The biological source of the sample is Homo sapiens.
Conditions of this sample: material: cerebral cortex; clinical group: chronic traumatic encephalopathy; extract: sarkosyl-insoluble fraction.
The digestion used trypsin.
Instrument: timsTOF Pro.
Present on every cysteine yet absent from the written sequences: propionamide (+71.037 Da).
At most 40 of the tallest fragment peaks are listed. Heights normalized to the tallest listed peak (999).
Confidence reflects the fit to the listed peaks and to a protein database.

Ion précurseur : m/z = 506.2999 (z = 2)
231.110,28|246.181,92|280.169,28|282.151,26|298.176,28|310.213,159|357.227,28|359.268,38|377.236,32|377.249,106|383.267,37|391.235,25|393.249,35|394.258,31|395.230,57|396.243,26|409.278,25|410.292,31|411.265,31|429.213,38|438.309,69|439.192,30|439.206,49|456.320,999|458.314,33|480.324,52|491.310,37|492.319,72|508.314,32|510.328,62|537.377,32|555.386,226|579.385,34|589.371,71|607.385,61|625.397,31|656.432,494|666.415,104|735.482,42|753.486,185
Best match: [-18.0106]-EFPTVPLVK
Certainty: favoured
Precursor neutral mass: 1010.585 Da
Fragment assignments: 231.11 (a2), 246.18 (y2), 298.18 (int PTV), 310.21 (int VPL), 359.27 (y3), 377.25 (y7²⁺), 395.23 (int PTVP), 409.28 (int VPLV), 438.31 (y4-H2O), 439.19 (b4-H2O), 456.32 (y4), 508.31 (int PTVPL), 555.39 (y5), 607.39 (int PTVPLV), 656.43 (y6), 735.48 (y7-H2O), 753.49 (y7)